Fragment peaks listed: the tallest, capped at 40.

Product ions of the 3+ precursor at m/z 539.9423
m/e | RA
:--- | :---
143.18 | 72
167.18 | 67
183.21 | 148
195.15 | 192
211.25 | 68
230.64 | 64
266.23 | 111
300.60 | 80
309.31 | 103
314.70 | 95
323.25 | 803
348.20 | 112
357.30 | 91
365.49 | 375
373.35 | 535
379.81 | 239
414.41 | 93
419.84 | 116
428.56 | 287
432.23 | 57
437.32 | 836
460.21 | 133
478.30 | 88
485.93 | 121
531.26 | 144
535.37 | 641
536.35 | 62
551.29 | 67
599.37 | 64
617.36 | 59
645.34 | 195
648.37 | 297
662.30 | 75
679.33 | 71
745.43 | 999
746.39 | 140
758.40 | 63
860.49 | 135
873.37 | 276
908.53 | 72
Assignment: GHQHANLDPLGLW(+31.99)K 90%
Molecular formula: C72H108N22O21
Calculated mass: 1616.8059 Da
Share of listed intensity explained: 79%
Backbone bonds with an ion: 10 of 13
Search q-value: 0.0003
Observed mass: 1616.805 Da
Order not fixed by the main ion series: G1-H2, Q3-H4, W13-K14
Fragment assignments: 167.18 = a2; 183.21 = y2++; 195.15 = b2; 230.64 = b4++; 266.23 = b5++; 323.25 = b3 or b6++; 348.20 = y2-NH3; 373.35 = y6++; 379.81 = b7++; 432.23 = a4; 437.32 = b8++; 460.21 = b4; 478.30 = y3; 485.93 = b9++; 531.26 = b5; 535.37 = y4; 536.35 = y4 iso1; 617.36 = a6; 645.34 = b6; 648.37 = y5; 745.43 = y6; 746.39 = y6 iso1; 758.40 = b7; 860.49 = y7; 873.37 = b8

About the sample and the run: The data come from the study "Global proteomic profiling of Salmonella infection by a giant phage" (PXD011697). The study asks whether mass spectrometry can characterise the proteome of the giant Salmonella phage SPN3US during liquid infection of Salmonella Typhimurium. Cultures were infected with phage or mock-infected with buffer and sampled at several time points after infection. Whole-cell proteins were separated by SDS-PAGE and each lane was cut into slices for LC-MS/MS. Cells pelleted, boiled in SDS buffer, separated on 12% SDS-PAGE, each lane cut into six slices, reduced (TCEP), alkylated (iodoacetamide), trypsin digested in gel; HPLC-ESI-MS/MS on Orbitrap Fusion Lumos. Recorded for this sample: organism: Salmonella enterica serovar Typhimurium; material: cells; medium: M9CA medium with glucose. Enzyme: trypsin. Spectra from Orbitrap Fusion Lumos. Expect fragment mass errors of up to 0.5 m/z.